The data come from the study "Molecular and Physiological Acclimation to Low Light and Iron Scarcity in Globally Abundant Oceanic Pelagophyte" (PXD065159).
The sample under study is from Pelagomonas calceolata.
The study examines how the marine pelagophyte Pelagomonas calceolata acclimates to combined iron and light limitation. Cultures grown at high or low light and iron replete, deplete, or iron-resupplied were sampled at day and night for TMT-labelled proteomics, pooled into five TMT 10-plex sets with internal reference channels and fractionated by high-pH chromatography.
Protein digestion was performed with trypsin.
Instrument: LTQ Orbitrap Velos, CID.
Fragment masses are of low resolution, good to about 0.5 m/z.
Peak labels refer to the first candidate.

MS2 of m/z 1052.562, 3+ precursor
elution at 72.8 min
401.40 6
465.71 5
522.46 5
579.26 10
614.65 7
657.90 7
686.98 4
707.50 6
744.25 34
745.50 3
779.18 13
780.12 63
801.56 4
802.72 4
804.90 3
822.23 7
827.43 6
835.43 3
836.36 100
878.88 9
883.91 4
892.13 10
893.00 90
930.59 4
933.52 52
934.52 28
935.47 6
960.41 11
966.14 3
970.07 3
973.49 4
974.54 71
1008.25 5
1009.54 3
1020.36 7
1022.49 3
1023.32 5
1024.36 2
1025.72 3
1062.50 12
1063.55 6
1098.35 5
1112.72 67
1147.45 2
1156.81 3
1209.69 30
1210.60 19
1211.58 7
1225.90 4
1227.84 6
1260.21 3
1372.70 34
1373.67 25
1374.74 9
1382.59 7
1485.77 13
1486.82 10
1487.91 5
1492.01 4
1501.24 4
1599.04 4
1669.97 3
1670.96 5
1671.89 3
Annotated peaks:
m/z 707.50: y6
m/z 836.36: y7
m/z 933.52: y8
m/z 1062.50: y9
m/z 1209.69: y10
m/z 1372.70: y11
m/z 1485.77: y12
m/z 1669.97: y14
m/z 835.43: y14++
m/z 893.00: y15++
m/z 801.56: b3
m/z 401.40: b3++
m/z 930.59: b4
m/z 522.46: b5++
m/z 1156.81: b6
m/z 579.26: b6++
m/z 1227.84: b7
m/z 744.25: b10++
m/z 1670.96: b12
m/z 974.54: b14++
m/z 1025.72: b5-H2O
m/z 934.52: y8 iso1
m/z 1063.55: y9 iso1
m/z 1210.60: y10 iso1
m/z 1373.67: y11 iso1
m/z 1671.89: b12 iso1
Potential peptides: {"(+229.16)-VK(+229.16)DELIASGDALLYFEPESQVMSR": "99%"}
Explained intensity: 64%